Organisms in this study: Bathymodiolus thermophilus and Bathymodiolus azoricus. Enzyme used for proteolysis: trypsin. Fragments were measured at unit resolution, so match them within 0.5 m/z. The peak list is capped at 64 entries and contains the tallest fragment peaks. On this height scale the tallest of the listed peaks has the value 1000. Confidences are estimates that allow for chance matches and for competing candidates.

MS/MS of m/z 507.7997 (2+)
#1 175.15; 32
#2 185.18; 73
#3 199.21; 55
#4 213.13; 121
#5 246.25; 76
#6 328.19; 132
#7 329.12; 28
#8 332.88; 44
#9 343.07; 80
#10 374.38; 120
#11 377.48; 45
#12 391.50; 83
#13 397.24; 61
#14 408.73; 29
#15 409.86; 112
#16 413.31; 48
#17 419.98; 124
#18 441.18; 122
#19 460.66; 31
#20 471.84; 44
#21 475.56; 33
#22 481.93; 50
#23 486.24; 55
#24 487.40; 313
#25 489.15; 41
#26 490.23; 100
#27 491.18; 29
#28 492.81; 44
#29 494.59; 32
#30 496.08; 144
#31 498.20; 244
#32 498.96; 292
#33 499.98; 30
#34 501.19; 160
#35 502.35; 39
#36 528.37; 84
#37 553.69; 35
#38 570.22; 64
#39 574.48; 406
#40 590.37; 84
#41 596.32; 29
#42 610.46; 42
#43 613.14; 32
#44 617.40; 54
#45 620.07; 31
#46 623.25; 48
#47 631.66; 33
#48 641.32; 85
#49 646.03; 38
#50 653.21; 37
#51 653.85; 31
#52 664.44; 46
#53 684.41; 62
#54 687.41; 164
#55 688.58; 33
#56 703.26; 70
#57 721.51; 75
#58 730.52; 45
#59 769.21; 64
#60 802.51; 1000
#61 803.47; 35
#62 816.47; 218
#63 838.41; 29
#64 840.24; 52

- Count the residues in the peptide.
  9 residues long.

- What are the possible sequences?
  VIDLSIQAR (99%)

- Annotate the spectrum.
  - 175.15: y1
- 185.18: a2
- 213.13: b2
- 246.25: y2
- 328.19: b3
- 374.38: y3
- 441.18: b4
- 487.40: y4
- 498.96: p-H2O++
- 528.37: b5
- 574.48: y5
- 641.32: b6
- 687.41: y6
- 688.58: y6 isotope
- 802.51: y7
- 803.47: y7 isotope